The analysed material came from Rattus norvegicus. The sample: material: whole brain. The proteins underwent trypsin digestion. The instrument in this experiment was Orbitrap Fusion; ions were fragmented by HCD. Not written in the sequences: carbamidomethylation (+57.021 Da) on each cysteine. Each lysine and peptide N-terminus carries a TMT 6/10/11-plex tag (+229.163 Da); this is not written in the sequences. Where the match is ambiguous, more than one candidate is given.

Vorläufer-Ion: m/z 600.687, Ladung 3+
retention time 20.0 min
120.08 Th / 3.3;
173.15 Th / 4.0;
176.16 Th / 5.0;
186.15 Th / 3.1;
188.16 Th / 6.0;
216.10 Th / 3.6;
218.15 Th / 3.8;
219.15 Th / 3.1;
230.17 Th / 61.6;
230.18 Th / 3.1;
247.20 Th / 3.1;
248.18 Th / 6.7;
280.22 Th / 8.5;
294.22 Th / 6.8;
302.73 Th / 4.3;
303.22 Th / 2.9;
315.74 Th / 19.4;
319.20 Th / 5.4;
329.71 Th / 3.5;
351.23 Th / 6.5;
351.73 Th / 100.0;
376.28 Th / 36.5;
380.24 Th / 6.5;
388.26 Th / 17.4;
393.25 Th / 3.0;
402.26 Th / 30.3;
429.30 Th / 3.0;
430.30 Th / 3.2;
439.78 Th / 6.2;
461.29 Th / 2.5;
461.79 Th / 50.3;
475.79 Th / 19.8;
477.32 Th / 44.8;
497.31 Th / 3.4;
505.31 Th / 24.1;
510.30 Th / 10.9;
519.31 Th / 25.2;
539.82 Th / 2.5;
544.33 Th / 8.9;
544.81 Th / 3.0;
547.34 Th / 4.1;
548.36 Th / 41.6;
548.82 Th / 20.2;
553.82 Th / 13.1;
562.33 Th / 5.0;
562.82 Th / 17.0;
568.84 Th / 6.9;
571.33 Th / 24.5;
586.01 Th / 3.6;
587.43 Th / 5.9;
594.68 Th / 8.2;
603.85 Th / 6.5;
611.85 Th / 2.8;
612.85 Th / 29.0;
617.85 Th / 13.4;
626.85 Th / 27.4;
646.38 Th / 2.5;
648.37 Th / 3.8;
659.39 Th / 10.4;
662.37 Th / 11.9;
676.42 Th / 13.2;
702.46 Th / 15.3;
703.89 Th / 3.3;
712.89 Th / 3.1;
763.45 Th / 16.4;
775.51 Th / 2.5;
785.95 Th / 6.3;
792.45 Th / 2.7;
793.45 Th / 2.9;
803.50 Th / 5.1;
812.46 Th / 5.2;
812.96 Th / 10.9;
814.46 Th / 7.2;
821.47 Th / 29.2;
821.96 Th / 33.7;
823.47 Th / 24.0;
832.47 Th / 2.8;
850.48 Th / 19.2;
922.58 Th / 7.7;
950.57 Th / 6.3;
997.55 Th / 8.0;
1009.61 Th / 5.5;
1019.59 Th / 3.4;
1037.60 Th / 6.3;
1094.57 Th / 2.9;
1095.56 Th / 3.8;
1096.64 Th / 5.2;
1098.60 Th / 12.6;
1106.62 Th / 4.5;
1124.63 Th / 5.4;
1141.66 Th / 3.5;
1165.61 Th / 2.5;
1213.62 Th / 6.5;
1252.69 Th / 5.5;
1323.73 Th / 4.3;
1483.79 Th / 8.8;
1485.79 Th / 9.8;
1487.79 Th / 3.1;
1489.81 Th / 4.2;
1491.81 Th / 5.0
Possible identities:
- KDTFSSQATK (confident)
Modifications: only the fixed ones; Molecular formula: C71[13C]12H137N16[15N]3O24; Monoisotopic mass: 1799.0397 Da; Explained intensity: 57%; Backbone bonds with an ion: 9 of 9; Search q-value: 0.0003; Measured neutral mass: 1799.039 Da; Residues the ladder does not order: none
Marked peaks:
y1	376.28
y2	477.32
y3	548.36
y4	676.42
y5	763.45
y6	850.48
y7	997.55
y8	1098.60
y9	1213.62
b1	587.43
b1 2+	294.22
b2	702.46
b2 2+	351.73
b3	803.50
b3 2+	402.26
b4	950.57
b4 2+	475.79
b5	1037.60
b5 2+	519.31
b6	1124.63
b6 2+	562.82
b7	1252.69
b7 2+	626.85
b8	1323.73
b8 2+	662.37
b9 2+	712.89
y4-NH3	659.39
y4-H2O 2+	329.71
y6-H2O	832.47
b3-H2O 2+	393.25
b5-H2O	1019.59
b5-H2O 2+	510.30
b6-H2O	1106.62
b6-H2O 2+	553.82
b7-H2O 2+	617.85
b9-H2O 2+	703.89
a3	775.51
a4	922.58
a5	1009.61
a6	1096.64
precursor-H2O 3+	594.68
int. SQ	216.10
Imm-F	120.08
intact tag	230.17